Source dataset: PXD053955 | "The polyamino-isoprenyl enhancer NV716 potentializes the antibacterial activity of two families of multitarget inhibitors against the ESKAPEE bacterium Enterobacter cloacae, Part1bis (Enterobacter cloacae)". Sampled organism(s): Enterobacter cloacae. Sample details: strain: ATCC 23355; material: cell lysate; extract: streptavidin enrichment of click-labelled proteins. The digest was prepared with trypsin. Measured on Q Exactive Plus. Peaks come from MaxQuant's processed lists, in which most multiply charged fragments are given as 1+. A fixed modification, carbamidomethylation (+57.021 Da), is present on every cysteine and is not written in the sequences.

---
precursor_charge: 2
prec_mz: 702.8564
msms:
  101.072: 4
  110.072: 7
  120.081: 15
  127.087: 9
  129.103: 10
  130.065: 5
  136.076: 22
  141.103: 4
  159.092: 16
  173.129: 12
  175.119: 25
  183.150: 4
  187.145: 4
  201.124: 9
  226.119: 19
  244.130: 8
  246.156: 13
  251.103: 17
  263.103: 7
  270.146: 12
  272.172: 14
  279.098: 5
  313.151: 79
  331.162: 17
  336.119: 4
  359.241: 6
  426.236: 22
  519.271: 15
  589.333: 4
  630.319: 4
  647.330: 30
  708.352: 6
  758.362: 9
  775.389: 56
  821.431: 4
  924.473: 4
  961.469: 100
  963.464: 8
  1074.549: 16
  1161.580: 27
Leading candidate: (carb)-SLSLWQQCLAR
Confidence in the match: 0.90
Competing matches: none
Mods: carbamylation on the N-terminus; Explained intensity: 75%; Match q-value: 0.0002; Taxon: Enterobacter cloacae; Observed mass: 1403.698 Da
Peak identities:
101.072 → immonium Q
159.092 → immonium W
173.129 → internal-LS-CO
175.119 → y1
201.124 → internal-LS
226.119 → b2-H2O
244.130 → b2
246.156 → y2
313.151 → b3-H2O
331.162 → b3
359.241 → y3
426.236 → b4-H2O
519.271 → y4
630.319 → b5
647.330 → y5
758.362 → y6-NH3
775.389 → y6
961.469 → y7
1074.549 → y8
1161.580 → y9